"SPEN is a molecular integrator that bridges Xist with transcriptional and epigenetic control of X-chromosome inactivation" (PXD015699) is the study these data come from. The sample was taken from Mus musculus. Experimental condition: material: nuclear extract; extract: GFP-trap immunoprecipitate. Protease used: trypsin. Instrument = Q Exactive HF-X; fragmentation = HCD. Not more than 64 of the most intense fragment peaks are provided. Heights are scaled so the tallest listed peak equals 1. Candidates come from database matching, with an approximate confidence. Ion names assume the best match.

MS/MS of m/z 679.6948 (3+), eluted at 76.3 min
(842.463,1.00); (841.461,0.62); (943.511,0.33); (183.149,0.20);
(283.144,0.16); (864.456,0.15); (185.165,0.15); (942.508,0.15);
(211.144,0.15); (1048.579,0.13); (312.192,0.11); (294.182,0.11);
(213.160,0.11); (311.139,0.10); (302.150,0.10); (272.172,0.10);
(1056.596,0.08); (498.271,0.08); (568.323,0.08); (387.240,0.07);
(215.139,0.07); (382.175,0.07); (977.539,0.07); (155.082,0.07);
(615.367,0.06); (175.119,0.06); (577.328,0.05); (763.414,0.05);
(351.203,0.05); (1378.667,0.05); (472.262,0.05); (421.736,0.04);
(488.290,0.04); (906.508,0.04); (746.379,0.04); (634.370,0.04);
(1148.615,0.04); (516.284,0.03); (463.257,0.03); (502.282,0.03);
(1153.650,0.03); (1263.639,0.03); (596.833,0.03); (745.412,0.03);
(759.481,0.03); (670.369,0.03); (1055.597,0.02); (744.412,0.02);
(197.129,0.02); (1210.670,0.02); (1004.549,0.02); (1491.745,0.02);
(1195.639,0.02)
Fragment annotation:
mz,ion
759.481,y6
1004.549,y8
1148.615,y10
1263.639,y11
1378.667,y12
1491.745,y13
746.379,y13²⁺
213.160,b2
185.165,a2
Best match: IVVSFLDDGSNMTELIRK (confidence 90%)
PTMs: none; Calculated monoisotopic mass: 2036.0612 Da; Species: Mus musculus; Precursor neutral mass: 2036.063 Da; Order taken from the database: I1-V2, V3-F5, G9-S10, N11-M12, T13-K18